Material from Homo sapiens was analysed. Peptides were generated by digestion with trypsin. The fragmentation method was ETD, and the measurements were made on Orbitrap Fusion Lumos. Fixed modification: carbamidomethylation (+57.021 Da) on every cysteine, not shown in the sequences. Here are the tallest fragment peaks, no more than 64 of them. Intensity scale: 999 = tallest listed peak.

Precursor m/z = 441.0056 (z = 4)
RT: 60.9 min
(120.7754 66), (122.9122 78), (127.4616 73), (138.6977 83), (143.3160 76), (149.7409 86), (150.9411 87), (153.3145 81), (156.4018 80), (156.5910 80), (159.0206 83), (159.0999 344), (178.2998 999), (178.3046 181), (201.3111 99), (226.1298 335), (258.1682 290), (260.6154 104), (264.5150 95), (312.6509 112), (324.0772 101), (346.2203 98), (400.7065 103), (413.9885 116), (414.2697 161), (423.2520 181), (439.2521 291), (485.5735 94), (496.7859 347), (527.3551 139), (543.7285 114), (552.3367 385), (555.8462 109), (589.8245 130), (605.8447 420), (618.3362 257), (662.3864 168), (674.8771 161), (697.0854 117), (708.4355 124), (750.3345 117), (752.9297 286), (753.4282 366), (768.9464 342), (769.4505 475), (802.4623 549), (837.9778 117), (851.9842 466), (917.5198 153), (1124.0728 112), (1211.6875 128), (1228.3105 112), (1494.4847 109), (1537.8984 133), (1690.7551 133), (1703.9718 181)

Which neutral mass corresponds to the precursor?
1759.993 Da, where the mass equals 4 times (m/z − 1.00728).

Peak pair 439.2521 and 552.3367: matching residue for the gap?
Between the peaks lies a gap of 113.0846, matching leucine or isoleucine (L/I), for which the residue mass is 113.0841.

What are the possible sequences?
AHRGLRHFWGLRVR - high, 99%

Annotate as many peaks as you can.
[(159.0999, "z1"), (258.1682, "z2"), (414.2697, "z3"), (527.3551, "z4"), (917.5198, "z7"), (605.8447, "z9^2"), (662.3864, "z10^2"), (768.9464, "z12^2"), (226.1298, "c2"), (439.2521, "c4"), (552.3367, "c5"), (708.4355, "c6"), (423.2520, "c7^2"), (496.7859, "c8^2"), (589.8245, "c9^2"), (618.3362, "c10^2"), (674.8771, "c11^2"), (752.9297, "c12^2"), (802.4623, "c13^2"), (1211.6875, "z9+H"), (1537.8984, "z12+H"), (753.4282, "c12^2 iso1"), (769.4505, "z12^2 iso1")]

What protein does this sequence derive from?
Small ribosomal subunit protein uS13 (RPS18, P62269), residues 119 to 132.

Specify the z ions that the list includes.
z1, z2, z3, z4, z7, z9, z10 and z12.

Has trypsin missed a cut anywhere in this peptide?
3 altogether: after R3, R6 and R12.